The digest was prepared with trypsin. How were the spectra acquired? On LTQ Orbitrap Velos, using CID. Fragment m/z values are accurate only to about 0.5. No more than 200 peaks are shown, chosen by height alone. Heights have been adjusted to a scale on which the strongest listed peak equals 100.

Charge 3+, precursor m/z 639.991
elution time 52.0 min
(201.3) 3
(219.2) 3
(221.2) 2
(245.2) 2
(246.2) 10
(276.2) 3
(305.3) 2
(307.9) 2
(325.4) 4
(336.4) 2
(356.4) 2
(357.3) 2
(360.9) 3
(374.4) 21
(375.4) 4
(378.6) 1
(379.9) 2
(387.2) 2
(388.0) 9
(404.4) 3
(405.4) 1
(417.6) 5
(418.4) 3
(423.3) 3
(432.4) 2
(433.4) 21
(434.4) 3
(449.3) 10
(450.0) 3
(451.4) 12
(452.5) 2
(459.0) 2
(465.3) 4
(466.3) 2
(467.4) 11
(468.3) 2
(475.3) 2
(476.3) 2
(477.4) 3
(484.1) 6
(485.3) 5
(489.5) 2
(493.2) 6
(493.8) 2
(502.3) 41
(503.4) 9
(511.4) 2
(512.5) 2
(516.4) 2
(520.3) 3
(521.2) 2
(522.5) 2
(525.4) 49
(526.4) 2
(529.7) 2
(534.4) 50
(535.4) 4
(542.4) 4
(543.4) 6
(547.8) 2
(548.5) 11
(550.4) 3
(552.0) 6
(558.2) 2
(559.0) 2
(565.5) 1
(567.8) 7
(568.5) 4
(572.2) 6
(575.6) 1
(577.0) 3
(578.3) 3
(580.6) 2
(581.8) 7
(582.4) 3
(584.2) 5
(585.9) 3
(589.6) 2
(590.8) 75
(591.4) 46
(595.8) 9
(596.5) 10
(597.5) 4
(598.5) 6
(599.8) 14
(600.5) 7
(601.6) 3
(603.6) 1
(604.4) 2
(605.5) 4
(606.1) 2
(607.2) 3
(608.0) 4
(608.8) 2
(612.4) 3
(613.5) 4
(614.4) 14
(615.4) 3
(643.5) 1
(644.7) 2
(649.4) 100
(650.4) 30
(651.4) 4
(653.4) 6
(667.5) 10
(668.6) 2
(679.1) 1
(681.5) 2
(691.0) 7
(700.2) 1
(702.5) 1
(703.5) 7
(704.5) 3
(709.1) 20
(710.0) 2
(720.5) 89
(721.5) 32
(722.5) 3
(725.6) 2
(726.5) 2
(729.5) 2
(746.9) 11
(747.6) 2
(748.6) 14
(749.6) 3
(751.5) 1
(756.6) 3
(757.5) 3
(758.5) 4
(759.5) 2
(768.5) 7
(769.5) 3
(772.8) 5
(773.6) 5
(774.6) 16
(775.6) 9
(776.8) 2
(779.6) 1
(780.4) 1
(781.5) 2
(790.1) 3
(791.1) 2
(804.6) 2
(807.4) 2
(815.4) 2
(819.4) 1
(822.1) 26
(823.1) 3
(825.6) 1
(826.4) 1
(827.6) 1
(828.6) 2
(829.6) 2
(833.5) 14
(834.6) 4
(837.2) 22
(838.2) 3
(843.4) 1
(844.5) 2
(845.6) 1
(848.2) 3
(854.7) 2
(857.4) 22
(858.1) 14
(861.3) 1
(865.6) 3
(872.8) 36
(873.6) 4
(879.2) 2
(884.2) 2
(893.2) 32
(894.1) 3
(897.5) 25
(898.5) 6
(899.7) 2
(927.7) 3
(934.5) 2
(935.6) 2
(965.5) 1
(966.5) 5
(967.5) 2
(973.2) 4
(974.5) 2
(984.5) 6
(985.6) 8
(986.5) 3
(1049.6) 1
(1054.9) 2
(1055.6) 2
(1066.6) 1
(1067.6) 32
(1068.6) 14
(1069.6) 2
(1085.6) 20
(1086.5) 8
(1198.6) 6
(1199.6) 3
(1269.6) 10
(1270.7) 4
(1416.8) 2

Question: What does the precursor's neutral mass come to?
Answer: 1916.951 Da, found by subtracting 1.00728 from the m/z and multiplying the difference by 3.

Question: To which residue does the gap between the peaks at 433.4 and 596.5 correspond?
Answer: Gap: 163.1 | Match: tyrosine (Y) | Residue mass: 163.1

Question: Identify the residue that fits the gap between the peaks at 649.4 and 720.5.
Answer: The peaks are 71.1 apart, matching alanine (A) with residue mass 71.0.

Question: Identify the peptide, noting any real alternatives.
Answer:
1) (+304.21)-QYGDESTLAFQQAR [0.99]

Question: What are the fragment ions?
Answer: 246.2 is y2; 374.4 is y3; 375.4 is y3 13C; 433.4 is b1; 434.4 is b1 13C; 449.3 is b5²⁺; 502.3 is y4; 503.4 is y4 13C; 511.4 is y9²⁺; 534.4 is b7-H2O²⁺; 568.5 is a2; 590.8 is b8-H2O²⁺; 596.5 is b2; 597.5 is b2 13C; 599.8 is b8²⁺; 649.4 is y5; 650.4 is y5 13C; 653.4 is b3; 709.1 is b10²⁺; 720.5 is y6; 721.5 is y6 13C; 768.5 is b4; 769.5 is b4 13C; 833.5 is y7; 834.6 is y7 13C; 837.2 is b12²⁺; 872.8 is b13²⁺; 897.5 is b5; 898.5 is b5 13C; 966.5 is b6-H2O; 967.5 is b6-H2O 13C; 984.5 is b6; 1067.6 is b7-H2O; 1068.6 is b7-H2O 13C; 1085.6 is b7; 1086.5 is b7 13C; 1198.6 is b8; 1199.6 is b8 13C; 1269.6 is b9; 1270.7 is b9 13C

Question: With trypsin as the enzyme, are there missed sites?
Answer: None present.

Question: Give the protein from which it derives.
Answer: Phosphatidylinositol 4-kinase alpha (Pi4ka, O08662, Rattus norvegicus), residues 1917 to 1930 (not unique: other genes encoding it, 1).

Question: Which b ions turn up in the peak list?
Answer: b1, b2, b3, b4, b5, b6, b7, b8, b9, b10, b12 and b13.

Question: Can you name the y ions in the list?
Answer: y2, y3, y4, y5, y6, y7 and y9.